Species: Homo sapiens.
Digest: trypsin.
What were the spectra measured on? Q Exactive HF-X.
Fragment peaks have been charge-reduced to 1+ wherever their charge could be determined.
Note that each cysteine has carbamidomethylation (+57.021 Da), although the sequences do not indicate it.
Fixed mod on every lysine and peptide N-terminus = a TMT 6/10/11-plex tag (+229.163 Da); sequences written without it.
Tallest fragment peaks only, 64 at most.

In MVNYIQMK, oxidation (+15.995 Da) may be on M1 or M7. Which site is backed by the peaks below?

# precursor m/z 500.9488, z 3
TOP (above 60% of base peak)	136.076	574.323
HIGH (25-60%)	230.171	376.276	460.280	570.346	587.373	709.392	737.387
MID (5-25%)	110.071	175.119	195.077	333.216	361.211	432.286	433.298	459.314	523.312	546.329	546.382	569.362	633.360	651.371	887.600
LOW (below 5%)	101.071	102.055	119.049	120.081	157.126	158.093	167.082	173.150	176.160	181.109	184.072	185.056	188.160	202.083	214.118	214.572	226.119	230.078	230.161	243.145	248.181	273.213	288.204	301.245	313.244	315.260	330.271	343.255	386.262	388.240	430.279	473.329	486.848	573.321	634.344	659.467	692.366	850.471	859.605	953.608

A fit to b_2 at 460.280, b_3 at 574.323 and b_4 at 737.387 is obtained with M7 and not with M1. The site is M7, that is, MVNYIQM[Oxidation]K.

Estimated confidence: firm, 99%
Marked peaks:
* 574.323 = b_3
* 136.076 = immonium Y
* 230.171 = intact tag
* 376.276 = y_1
* 587.373 = y_3-CH4SO
* 737.387 = b_4
* 709.392 = a_4
* 460.280 = b_2
* 361.211 = b_1
* 459.314 = y_2-CH4SO
* 546.329 = a_3
* 523.312 = y_2
* 651.371 = y_3
* 333.216 = a_1
* 633.360 = y_3-H2O
* 432.286 = a_2
* 101.071 = immonium Q
* 634.344 = y_3-NH3
* 850.471 = b_5
* 214.118 = int. VN